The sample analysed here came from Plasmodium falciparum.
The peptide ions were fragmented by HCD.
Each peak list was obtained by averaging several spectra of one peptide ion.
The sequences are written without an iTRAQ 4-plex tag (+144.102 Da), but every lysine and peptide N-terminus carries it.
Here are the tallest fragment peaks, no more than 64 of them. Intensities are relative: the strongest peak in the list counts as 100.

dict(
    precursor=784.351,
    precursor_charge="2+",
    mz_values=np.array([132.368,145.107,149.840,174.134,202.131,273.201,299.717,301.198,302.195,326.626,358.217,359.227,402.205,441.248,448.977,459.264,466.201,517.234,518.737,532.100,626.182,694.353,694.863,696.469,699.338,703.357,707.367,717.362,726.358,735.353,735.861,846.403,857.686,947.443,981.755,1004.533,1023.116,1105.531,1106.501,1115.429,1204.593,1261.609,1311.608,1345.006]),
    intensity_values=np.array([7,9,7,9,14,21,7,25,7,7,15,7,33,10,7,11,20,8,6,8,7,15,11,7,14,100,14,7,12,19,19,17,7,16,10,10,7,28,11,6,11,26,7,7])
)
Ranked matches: {"GVGTTFLS[+79.9663]DGSM[+15.9949]R": "fair", "GVGTT[+79.9663]FLSDGSM[+15.9949]R": "speculative"}
Fragment annotation under the best match: 466.201 [y4], 202.131 [b1], 301.198 [b2], 358.217 [b3], 459.264 [b4], 707.367 [b6], 402.205 [y4-CH4SO], 517.234 [y5-CH4SO], 441.248 [b4-H2O], 174.134 [a1], 273.201 [a2], 735.353 [prec-H3PO4²⁺], 145.107 [intact tag], 359.227 [b3 M+1], 735.861 [prec-H3PO4²⁺ M+1]